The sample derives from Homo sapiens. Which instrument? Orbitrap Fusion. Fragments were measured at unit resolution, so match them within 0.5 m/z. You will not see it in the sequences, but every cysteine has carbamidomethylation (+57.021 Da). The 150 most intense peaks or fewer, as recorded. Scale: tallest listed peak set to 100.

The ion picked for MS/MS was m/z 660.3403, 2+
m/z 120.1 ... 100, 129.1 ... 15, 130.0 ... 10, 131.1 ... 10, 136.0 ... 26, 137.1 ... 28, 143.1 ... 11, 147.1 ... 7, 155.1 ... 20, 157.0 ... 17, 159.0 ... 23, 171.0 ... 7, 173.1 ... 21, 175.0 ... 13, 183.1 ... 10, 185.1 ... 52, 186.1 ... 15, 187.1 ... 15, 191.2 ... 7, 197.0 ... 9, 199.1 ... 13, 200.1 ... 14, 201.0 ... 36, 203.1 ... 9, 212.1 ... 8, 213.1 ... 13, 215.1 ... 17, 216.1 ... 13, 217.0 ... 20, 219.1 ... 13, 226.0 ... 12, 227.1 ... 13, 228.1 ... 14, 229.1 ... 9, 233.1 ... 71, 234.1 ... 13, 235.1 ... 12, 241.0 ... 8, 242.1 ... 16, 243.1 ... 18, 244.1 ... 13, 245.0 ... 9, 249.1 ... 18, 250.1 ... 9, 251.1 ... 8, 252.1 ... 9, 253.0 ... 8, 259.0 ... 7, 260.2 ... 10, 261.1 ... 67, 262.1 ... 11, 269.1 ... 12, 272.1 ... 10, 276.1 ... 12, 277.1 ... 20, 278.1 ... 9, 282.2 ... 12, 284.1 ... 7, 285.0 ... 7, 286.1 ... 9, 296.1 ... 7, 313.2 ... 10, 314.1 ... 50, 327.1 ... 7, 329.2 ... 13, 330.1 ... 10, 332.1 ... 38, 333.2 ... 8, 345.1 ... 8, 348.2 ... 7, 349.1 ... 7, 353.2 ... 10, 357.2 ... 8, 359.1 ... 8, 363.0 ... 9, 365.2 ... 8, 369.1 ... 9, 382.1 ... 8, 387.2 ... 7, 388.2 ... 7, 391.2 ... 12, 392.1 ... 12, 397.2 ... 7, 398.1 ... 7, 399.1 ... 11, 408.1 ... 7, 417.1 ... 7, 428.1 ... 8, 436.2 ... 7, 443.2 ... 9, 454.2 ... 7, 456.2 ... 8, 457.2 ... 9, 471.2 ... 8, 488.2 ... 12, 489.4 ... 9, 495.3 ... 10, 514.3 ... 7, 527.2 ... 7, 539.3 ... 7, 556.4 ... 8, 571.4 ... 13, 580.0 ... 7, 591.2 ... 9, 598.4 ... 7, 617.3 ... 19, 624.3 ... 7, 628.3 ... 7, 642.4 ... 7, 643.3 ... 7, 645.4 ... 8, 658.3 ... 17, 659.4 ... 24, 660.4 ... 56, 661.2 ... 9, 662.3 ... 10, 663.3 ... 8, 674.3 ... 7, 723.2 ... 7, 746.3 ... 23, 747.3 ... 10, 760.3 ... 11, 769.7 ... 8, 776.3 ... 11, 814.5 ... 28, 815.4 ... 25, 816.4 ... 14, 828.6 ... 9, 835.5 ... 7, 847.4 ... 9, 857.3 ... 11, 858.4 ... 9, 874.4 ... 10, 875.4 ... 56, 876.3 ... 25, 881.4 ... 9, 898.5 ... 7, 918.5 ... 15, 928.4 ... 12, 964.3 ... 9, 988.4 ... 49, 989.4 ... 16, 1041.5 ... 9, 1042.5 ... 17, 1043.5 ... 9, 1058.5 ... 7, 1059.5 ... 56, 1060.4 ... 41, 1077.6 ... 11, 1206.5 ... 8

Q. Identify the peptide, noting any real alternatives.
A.
* LFAIEEETTTR[Label:13C(6)15N(4)] (99%)

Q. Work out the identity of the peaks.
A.
120.1  imm. F
185.1  y1
233.1  a2
243.1  b2-H2O
261.1  b2
269.1  y2-NH3
286.1  y2
314.1  b3-H2O
332.1  b3
369.1  y3-H2O
387.2  y3
417.1  a4
471.2  y4-NH3
488.2  y4
556.4  b5-H2O
617.3  y5
746.3  y6
747.3  y6+i
857.3  y7-H2O
875.4  y7
876.3  y7+i
988.4  y8
989.4  y8+i
1042.5  y9-NH3
1043.5  y9-NH3+i
1059.5  y9
1060.4  y9+i
1206.5  y10

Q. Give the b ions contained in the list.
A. b2 and b3.

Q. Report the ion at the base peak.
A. m/z 120.1 corresponds to imm. F, i.e. the immonium ion of phenylalanine.

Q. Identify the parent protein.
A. Serine/threonine-protein kinase TBK1 (TBK1, Q9UHD2), residues 70 to 80.

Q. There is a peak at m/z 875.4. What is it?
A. That's y7 at m/z 875.4, in other words the last 7 residues (EEETTTR), charge 1+.